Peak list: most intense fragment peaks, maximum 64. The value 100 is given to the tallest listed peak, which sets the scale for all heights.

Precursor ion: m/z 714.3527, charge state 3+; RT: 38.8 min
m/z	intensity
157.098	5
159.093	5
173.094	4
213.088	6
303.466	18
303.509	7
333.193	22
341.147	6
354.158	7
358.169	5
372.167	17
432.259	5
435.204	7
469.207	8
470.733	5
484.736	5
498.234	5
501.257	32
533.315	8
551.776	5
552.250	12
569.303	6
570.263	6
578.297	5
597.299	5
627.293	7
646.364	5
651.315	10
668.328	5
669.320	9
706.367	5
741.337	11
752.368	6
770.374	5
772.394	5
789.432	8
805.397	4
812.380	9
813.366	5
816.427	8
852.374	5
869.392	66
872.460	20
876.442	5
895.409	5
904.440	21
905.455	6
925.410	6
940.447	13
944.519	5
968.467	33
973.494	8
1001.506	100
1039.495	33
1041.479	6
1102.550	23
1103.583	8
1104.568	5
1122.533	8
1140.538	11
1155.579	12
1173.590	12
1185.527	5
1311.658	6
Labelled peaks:
y2 +WK 333.193
y3 +V 432.259
y4 +T 533.315
y6 +QQ 789.432
y7 +D 904.440
y8 +P 1001.506
y8++ 501.257
y9 +T 1102.550
y9++ 551.776
y10 +A 1173.590
b3 +AYH 372.167
b7 741.337
b8 +A 812.380
b9 +G 869.392
b9++ 435.204
b10 +V 968.467
b10++ 484.736
b11 +A 1039.495
b12 +T 1140.538
y6-NH3 772.394
y10-H2O 1155.579
y10-H2O++ 578.297
y12-H2O 1311.658
y17-H2O++ 876.442
b3-H2O 354.158
b9-NH3 852.374
b12-H2O 1122.533
int(GV) 157.098
int(TA) 173.094
int(PD) 213.088
int(PDQ) 341.147
int(PDQQ) 469.207
int(PGNTAG) 498.234
int(PDQQTV) 669.320
W immonium 159.093
ID: AYHPGNTAGVATPDQQTVWK
Confidence: 0.99
Competing matches: none
Chemical formula: C95H141N27O30 | Calculated mass: 2140.0338 Da | Mass error: +1.2 ppm | Bonds covered: 12 of 19 | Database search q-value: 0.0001 | Residues whose order the peaks leave open: A1-H3, P4-T7, W19-K20

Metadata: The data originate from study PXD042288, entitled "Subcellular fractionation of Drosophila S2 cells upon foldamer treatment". This one is from Drosophila melanogaster. Conditions of this sample: material: cultured cells; medium: Schneider's Drosophila medium; time: 48 h. Enzymatic digestion was performed using trypsin. Fragmentation: HCD; instrument: Q Exactive HF.